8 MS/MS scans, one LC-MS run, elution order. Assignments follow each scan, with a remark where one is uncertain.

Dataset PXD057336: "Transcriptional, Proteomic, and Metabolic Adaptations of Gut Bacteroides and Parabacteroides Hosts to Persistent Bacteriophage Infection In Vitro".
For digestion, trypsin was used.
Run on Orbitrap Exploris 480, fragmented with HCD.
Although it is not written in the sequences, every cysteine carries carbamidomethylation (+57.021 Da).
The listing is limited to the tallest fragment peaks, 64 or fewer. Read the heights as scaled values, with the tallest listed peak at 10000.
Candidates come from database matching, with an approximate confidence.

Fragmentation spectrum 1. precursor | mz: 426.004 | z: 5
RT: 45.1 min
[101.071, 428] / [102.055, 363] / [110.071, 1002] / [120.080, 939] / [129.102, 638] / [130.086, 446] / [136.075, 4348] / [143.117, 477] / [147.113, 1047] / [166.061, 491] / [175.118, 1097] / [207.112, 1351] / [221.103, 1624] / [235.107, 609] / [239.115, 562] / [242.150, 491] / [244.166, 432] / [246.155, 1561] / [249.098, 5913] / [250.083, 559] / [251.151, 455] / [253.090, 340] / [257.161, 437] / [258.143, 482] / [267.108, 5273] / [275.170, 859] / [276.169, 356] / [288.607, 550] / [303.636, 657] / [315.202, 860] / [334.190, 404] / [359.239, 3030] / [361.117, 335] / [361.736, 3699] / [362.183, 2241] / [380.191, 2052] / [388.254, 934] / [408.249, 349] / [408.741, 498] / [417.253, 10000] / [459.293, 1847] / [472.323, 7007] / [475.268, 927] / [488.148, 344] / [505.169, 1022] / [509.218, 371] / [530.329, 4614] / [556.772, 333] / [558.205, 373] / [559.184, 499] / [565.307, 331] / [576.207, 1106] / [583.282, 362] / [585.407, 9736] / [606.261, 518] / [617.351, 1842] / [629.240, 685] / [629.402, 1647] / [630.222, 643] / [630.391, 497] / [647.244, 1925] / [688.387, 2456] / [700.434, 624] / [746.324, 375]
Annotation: 175.118 [y1 +R]; 276.169 [y2 +T]; 746.324 [y6]; 556.772 [y9++ +THK]; 102.055 [immonium E]; 110.071 [immonium H]; 136.075 [immonium Y]
Peptide candidates:
1. GDDHVYLDVTHKDPEETR 50%
Probable second peptide in the scan: QSCEAAVAAIQK (3+), giving 147.113 [y1]; 275.170 [y2]; 388.254 [y3]; 459.293 [y4]; 505.169 [b4]; 530.329 [y5]; 576.207 [b5]; 629.402 [y6]; 647.244 [b6]; 700.434 [y7]

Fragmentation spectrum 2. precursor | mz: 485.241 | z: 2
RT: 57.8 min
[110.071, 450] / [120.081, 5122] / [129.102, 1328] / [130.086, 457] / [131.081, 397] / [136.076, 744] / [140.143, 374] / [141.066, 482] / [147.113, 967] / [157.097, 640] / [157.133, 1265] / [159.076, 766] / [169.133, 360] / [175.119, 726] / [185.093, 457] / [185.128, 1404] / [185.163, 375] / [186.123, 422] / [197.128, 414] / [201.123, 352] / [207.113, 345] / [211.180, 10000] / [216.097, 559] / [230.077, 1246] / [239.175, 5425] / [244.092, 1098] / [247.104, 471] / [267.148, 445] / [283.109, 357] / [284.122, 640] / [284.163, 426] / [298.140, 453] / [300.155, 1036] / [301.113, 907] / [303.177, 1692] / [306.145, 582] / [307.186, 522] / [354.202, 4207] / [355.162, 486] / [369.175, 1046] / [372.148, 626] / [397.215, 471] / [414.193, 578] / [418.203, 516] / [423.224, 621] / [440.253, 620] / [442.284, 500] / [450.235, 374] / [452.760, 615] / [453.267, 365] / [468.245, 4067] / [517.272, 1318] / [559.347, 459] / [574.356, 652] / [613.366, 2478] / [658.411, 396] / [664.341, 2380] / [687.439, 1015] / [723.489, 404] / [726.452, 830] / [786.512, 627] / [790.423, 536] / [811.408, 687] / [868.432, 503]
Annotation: 175.119 [y1 +R]; 303.177 [y2 +Q]; 418.203 [y3 +D]; 517.272 [y4 +V]; 664.341 [y5 +F]; 811.408 [y6 +F]; 868.432 [y7 +G]; 159.076 [b2 +TG]; 306.145 [b3 +F]; 141.066 [b2-H2O]; 131.081 [a2]; 120.081 [immonium F]
Peptide candidates:
1. TGFFVDQR 99%

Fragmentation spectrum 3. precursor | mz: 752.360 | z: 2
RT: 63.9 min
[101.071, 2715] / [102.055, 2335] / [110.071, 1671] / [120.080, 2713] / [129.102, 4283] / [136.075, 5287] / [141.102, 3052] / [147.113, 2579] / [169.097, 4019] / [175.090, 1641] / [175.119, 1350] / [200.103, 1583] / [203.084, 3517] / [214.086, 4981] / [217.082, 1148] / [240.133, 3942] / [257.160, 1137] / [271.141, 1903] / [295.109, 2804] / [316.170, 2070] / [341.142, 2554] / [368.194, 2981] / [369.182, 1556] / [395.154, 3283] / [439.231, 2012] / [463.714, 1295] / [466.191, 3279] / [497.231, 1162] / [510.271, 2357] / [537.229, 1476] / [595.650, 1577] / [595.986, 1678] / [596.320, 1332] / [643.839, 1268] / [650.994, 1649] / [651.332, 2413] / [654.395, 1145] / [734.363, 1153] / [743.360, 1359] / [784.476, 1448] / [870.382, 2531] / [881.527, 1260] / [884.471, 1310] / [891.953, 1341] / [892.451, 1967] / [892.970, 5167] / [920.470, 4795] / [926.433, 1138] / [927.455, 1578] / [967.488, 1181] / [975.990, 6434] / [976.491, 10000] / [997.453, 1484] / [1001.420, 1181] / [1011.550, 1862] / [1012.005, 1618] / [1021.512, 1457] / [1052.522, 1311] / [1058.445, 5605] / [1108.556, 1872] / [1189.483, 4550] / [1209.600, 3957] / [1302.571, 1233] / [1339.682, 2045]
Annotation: 147.113 [y1 +K]; 920.470 [y8]; 1021.512 [y9 +T]; 1108.556 [y10 +S]; 1209.600 [y11 +T]; 295.109 [b2 +FM[Oxidation]]; 129.102 [y1-H2O]; 743.360 [prec-H2O++]; 102.055 [immonium E]; 120.080 [immonium F]; 136.075 [immonium Y]
Peptide candidates:
1. FM[Oxidation]TSTPEAAEYLK 90%
Probable second peptide in the scan: AMIMGMSSEAGYEK (2+), giving 203.084 [b2]; 316.170 [b3]; 870.382 [y8]; 1001.420 [y9]; 1058.445 [y10]; 1189.483 [y11]; 1302.571 [y12]

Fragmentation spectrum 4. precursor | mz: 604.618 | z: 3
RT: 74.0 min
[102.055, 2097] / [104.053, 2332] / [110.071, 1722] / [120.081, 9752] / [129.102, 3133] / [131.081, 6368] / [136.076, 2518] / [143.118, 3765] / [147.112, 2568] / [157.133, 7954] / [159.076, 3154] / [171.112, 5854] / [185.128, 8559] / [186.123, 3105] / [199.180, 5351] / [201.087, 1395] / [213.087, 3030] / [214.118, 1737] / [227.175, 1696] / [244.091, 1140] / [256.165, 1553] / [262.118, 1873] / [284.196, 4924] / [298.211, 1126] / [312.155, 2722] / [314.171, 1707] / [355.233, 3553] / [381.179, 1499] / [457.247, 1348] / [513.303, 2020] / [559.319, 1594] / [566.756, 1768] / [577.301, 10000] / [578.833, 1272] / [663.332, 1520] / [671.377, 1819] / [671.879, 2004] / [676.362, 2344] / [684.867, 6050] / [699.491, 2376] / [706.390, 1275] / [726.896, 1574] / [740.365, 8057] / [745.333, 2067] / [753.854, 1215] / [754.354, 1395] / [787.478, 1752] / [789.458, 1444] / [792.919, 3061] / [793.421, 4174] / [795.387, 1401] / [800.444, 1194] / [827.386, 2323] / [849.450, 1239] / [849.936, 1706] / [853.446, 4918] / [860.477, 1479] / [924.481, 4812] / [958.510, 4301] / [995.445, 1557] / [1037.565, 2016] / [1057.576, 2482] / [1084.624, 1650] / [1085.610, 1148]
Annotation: 663.332 [y5]; 995.445 [y8 +ACT]; 566.756 [y9++ +H]; 827.386 [y13++]; 159.076 [b2 +SA]; 753.854 [b13++]; 795.387 [y13-CH4SO++]; 745.333 [b13-NH3++]; 131.081 [a2]; 104.053 [immonium M]; 110.071 [immonium H]; 120.081 [immonium F]; 754.354 [b13++ 13C]
Peptide candidates:
1. SAFNFIHACTPIM[Oxidation]MR 50%
2. SAFNFIHACTPIMM[Oxidation]R 35%
The peaks do not settle the modification site.
Probable second peptide in the scan: VALALYPVSM[Oxidation]K (2+), giving 147.112 [y1]; 171.112 [b2]; 284.196 [b3]; 355.233 [b4]; 381.179 [y3]; 577.301 [y5]; 740.365 [y6]; 853.446 [y7]; 924.481 [y8]; 1037.565 [y9]

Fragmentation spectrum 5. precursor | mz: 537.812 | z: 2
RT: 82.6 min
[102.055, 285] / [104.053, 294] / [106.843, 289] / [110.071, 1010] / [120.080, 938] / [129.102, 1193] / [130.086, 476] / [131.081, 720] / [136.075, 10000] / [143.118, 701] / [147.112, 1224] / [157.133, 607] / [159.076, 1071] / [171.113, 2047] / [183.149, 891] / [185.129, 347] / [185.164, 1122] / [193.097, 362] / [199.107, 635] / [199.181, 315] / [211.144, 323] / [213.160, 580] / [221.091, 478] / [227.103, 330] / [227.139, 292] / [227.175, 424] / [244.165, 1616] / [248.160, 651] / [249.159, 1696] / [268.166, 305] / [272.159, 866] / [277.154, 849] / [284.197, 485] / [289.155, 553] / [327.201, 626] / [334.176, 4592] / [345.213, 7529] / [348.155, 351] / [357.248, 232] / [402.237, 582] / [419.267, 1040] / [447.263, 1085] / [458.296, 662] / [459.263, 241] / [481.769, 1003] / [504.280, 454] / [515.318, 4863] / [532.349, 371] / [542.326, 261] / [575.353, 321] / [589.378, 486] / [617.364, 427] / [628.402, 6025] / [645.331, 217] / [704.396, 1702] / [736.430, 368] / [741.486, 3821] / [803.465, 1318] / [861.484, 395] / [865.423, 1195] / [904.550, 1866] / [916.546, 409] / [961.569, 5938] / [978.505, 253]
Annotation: 147.112 [y1 +K]; 244.165 [y2 +P]; 357.248 [y3 +L]; 575.353 [y5 +AF]; 704.396 [y6 +E]; 803.465 [y7 +V]; 402.237 [y7++]; 916.546 [y8 +L]; 159.076 [b2 +SA]; 272.159 [b3 +L]; 129.102 [y1-H2O]; 130.086 [y1-NH3]; 227.139 [y2-NH3]; 131.081 [a2]; 102.055 [immonium E]; 120.080 [immonium F]
Peptide candidates:
1. SALVEAFLPK 90%
Probable second peptide in the scan: IGYLLGLPTK (2+), giving 171.113 [b2]; 248.160 [y2]; 334.176 [b3]; 345.213 [y3]; 458.296 [y4]; 515.318 [y5]; 617.364 [b6]; 628.402 [y6]; 741.486 [y7]; 904.550 [y8]; 961.569 [y9]

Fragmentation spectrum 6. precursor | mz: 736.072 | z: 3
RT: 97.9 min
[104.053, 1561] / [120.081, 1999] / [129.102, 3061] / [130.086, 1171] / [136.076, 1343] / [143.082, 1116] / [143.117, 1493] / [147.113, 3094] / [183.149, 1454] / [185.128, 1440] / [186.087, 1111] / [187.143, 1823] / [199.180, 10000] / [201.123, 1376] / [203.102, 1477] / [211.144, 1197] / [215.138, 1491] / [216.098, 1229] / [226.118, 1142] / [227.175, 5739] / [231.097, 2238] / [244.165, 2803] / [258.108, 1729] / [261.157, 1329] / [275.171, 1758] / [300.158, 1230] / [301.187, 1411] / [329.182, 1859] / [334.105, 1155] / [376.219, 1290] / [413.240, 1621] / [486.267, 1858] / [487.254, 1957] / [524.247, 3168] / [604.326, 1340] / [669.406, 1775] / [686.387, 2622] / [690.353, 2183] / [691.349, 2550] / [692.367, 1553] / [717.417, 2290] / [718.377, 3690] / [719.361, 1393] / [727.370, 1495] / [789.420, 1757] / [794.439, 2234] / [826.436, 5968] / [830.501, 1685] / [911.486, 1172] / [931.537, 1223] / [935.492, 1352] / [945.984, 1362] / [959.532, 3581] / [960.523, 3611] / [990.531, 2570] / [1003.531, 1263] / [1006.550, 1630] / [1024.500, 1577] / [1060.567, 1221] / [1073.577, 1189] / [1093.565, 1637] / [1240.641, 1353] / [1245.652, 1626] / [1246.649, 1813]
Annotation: 147.113 [y1 +K]; 261.157 [y2 +N]; 686.387 [y6]; 1003.531 [y9 +GLM[Oxidation]]; 826.436 [y15++]; 911.486 [y17++ +GI]; 990.531 [y19++ +SA]; 227.175 [b2 +IL]; 129.102 [y1-H2O]; 130.086 [y1-NH3]; 794.439 [y15-CH4SO++]; 199.180 [a2]; 216.098 [internal-SAG]; 329.182 [internal-QSI]; 104.053 [immonium M]
Peptide candidates:
1. ILSAGIPIMGHLGLM[Oxidation]PQSINK 90%

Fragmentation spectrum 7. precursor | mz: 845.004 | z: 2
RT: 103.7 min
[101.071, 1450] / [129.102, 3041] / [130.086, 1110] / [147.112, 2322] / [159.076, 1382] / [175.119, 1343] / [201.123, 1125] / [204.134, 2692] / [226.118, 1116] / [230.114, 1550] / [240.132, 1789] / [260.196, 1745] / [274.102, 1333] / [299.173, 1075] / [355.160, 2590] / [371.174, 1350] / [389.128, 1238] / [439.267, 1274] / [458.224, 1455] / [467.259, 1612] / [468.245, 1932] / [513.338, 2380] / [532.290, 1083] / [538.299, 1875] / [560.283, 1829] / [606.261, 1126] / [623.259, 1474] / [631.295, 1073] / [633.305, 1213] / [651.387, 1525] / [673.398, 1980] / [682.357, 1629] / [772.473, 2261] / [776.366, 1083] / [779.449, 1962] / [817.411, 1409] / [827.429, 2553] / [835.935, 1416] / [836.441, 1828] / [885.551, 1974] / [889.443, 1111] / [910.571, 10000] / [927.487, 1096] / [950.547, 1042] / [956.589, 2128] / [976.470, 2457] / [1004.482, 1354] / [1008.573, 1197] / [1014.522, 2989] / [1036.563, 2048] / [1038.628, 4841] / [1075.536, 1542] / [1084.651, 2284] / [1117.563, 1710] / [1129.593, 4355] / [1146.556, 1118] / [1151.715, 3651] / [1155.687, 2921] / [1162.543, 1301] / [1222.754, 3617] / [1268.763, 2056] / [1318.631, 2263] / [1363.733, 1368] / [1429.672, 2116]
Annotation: 175.119 [y1 +R]; 910.571 [y8]; 1038.628 [y9 +Q]; 1151.715 [y10 +L]; 1222.754 [y11 +A]; 240.132 [b2 +[Gln->pyro-Glu]-QK]; 467.259 [b4 +NI]; 538.299 [b5 +A]; 651.387 [b6 +L]; 779.449 [b7 +Q]; 439.267 [a4]; 299.173 [internal-NIA]; 468.245 [internal-QPLE]; 101.071 [immonium Q]
Peptide candidates:
1. [Gln->pyro-Glu]-QKNIALQPLEVIIAR 90%
Probable second peptide in the scan: IGTVGDAVSYIEEHAK (2+), giving 147.112 [y1]; 889.443 [y7]; 976.470 [y8]; 1075.536 [y9]; 1318.631 [y12]

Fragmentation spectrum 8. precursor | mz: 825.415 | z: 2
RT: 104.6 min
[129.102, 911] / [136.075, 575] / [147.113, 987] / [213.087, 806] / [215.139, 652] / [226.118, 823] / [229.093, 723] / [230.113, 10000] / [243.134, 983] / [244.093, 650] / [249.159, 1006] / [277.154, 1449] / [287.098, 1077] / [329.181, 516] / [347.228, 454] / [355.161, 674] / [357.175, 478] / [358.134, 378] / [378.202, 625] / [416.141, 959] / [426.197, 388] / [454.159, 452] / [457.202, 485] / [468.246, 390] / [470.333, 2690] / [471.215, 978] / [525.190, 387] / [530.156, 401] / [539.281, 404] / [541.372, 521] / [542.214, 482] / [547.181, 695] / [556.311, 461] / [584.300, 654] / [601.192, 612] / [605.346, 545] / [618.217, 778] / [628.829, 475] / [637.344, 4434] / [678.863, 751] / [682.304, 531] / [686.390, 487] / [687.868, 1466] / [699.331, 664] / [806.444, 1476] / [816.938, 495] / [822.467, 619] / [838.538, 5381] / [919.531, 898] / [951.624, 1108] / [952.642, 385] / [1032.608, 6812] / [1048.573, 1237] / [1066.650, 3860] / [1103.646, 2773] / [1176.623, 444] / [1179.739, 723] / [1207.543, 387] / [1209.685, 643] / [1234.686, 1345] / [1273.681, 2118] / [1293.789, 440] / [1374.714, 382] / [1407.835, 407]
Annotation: 147.113 [y1 +K]; 347.228 [y3 +SI]; 822.467 [y7]; 1032.608 [y9 +PI]; 1103.646 [y10 +A]; 1234.686 [y11 +M]; 287.098 [b3 +NGD]; 416.141 [b4 +E]; 547.181 [b5 +M]; 618.217 [b6 +A]; 129.102 [y1-H2O]; 530.156 [b5-NH3]; 601.192 [b6-NH3]; 686.390 [internal-PITQFV]
Peptide candidates:
1. NGDEMAPITQFVSIK 99%
Probable second peptide in the scan: IENNIDIPSLAPLIK (2+), giving 243.134 [b2]; 357.175 [b3]; 470.333 [y4]; 471.215 [b4]; 541.372 [y5]; 584.300 [b5]; 699.331 [b6]; 838.538 [y8]; 951.624 [y9]; 1066.650 [y10]; 1179.739 [y11]